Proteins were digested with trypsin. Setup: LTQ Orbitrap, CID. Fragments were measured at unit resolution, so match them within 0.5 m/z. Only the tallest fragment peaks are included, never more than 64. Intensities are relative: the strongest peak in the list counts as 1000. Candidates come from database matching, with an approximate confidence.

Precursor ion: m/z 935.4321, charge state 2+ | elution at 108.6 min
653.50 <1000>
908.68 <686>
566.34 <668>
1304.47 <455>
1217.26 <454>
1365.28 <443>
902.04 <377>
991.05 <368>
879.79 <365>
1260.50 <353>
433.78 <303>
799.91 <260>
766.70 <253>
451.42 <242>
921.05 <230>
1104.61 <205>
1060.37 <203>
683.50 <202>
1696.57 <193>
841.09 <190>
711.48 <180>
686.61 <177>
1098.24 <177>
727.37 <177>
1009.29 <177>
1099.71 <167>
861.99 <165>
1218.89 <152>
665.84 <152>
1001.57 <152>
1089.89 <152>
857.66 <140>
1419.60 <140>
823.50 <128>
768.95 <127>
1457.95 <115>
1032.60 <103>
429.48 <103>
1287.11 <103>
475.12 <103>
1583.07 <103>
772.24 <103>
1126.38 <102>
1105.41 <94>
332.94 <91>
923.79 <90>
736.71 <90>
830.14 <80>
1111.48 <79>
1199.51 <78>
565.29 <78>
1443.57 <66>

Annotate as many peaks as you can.
* 451.42 = y3
* 566.34 = y4
* 653.50 = y5
* 766.70 = y6
* 879.79 = y7
* 768.95 = y12++
* 1104.61 = b9
* 1304.47 = b11
* 1419.60 = b12
* 1199.51 = b10-H2O
* 1105.41 = b9 M+1

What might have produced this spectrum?
ADFYMFSELLSDYIR
Chance of being right: 90%

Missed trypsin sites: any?
Missed cleavages: none.